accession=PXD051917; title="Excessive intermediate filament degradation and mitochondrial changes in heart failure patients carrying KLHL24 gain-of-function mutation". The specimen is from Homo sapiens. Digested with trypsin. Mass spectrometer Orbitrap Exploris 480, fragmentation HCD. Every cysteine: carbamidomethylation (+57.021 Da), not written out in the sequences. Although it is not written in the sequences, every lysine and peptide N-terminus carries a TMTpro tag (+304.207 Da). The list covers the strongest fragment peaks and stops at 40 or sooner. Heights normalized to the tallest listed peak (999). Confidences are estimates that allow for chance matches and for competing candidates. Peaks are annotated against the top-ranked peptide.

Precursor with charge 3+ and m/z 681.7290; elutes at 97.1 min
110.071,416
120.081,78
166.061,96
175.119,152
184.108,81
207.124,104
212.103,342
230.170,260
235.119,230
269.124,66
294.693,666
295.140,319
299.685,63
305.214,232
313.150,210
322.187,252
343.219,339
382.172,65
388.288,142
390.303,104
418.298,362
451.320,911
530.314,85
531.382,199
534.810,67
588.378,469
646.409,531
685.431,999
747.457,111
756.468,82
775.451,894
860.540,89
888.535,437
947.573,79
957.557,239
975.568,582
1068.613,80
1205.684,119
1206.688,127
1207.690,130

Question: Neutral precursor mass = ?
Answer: Evaluating 3 × (m/z − 1.00728) gives 2042.165 Da.

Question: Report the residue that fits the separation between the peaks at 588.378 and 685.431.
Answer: The observed gap, 97.053, agrees with the residue mass of proline (P), 97.053.

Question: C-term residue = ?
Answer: Lysine, i.e. K.

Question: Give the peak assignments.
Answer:
- 451.320: y(1)
- 588.378: y(2)
- 294.693: y(2)^2+
- 685.431: y(3)
- 343.219: y(3)^2+
- 756.468: y(4)
- 1068.613: y(7)
- 534.810: y(7)^2+
- 418.298: b(1)
- 531.382: b(2)
- 646.409: b(3)
- 775.451: b(4)
- 888.535: b(5)
- 975.568: b(6)
- 957.557: b(6)-18
- 390.303: a(1)
- 747.457: a(4)
- 860.540: a(5)
- 947.573: a(6)
- 184.108: int. PN-28
- 207.124: int. PH-28
- 212.103: int. PN
- 235.119: int. PH
- 295.140: int. PNT-18
- 313.150: int. PNT
- 110.071: imm. H
- 305.214: cleaved tag

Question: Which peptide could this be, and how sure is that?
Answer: LLDELSPNTAPHK
Confidence: 99%
Alternatives: none in contention

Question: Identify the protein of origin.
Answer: Ferrochelatase, mitochondrial (FECH, P22830), residues 146 to 158.

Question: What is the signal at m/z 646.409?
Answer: Peak at m/z 646.409, assigned b(3): the first 3 residues (LLD), charge 1+.

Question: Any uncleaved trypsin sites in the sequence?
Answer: No missed cleavages.

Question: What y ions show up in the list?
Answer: y1, y2, y3, y4 and y7.